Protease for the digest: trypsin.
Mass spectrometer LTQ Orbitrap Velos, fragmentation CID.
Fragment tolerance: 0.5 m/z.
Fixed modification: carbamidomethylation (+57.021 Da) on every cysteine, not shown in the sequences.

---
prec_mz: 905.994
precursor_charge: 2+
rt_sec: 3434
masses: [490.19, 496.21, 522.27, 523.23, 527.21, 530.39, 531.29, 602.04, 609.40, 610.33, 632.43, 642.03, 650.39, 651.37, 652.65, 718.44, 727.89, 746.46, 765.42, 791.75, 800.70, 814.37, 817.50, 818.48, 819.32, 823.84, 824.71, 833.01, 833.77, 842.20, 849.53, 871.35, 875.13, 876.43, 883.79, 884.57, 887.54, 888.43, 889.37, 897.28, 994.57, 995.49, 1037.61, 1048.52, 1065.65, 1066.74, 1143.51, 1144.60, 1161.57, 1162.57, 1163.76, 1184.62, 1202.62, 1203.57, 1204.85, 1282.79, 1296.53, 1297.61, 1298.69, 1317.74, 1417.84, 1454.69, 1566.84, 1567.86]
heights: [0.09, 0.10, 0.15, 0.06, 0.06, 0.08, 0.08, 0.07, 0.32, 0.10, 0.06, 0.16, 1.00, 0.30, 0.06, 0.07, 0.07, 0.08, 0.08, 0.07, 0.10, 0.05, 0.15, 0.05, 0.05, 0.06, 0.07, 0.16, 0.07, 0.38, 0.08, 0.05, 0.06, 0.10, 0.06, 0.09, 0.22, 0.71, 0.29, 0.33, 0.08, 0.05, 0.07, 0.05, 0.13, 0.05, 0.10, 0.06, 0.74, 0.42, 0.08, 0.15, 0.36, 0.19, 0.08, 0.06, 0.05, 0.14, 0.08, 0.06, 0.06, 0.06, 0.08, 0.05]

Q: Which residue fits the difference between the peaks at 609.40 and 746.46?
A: gap=137.06; residue=histidine (H); residue mass=137.06

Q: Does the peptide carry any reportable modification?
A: None to report.

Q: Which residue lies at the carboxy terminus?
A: Lysine, i.e. K.

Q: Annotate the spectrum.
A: 650.39: y5, 765.42: y6, 994.57: y8, 1065.65: y9, 1202.62: y10, 602.04: y10 2+, 1317.74: y11, 849.53: y15 2+, 609.40: b6, 746.46: b7, 817.50: b8, 1161.57: b11, 1298.69: b12, 1454.69: b13, 727.89: b13 2+, 833.01: b15 2+, 632.43: y5-H2O, 876.43: y7-NH3, 1048.52: y9-NH3, 1184.62: y10-H2O, 1143.51: b11-H2O, 718.44: a7, 897.28: precursor-H2O 2+, 610.33: b6 M+1, 651.37: y5 M+1, 818.48: b8 M+1, 995.49: y8 M+1, 1066.74: y9 M+1, 1162.57: b11 M+1, 1203.57: y10 M+1

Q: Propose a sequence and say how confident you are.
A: IPAIVDHATQDHRPLK (99%)

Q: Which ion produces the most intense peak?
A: Assignment for m/z 650.39: y5, i.e. the last 5 residues (HRPLK), charge 1+.